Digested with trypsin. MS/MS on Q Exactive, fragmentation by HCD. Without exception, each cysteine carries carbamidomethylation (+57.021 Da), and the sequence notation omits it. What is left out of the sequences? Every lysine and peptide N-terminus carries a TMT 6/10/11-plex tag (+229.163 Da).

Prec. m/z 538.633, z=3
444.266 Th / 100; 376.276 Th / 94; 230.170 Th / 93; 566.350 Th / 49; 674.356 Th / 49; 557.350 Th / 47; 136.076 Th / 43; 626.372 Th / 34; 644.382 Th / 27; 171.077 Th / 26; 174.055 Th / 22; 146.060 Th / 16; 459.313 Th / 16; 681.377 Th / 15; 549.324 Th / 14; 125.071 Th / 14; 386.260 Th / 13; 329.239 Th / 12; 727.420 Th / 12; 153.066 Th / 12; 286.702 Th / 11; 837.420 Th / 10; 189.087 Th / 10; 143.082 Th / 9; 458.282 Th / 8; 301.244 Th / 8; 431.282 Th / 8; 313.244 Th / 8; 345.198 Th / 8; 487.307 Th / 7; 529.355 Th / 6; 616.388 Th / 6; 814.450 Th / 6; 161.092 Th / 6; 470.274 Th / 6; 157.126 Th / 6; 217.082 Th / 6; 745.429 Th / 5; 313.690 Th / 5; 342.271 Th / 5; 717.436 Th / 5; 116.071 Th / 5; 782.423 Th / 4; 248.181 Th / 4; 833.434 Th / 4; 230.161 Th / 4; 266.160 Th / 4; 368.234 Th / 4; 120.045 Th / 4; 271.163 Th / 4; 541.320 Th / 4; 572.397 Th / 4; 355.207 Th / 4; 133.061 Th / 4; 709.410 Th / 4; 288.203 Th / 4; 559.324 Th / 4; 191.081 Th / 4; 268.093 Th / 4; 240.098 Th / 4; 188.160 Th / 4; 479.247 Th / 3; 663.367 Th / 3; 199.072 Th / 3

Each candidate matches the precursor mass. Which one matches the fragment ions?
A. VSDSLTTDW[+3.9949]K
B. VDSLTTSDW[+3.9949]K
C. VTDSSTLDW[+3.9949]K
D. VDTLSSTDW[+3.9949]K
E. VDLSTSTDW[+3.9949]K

E, VDLSTSTDW[+3.9949]K.

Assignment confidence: 90%
Peak identities: internal ST-CO at 161.092, internal ST-H2O at 171.077, internal ST at 189.087, internal TD-H2O at 199.072, internal TD at 217.082, whole tag at 230.170, a1 at 301.244, b1 at 329.239, y1 at 376.276, b2 at 444.266, a3 at 529.355, y2-NH3 at 549.324, b3 at 557.350, y2 at 566.350, a4 at 616.388, b4-H2O at 626.372, b4 at 644.382, y3-H2O at 663.367, y3 at 681.377, a5 at 717.436, b5-H2O at 727.420, b5 at 745.429, y4 at 782.423, b6-H2O at 814.450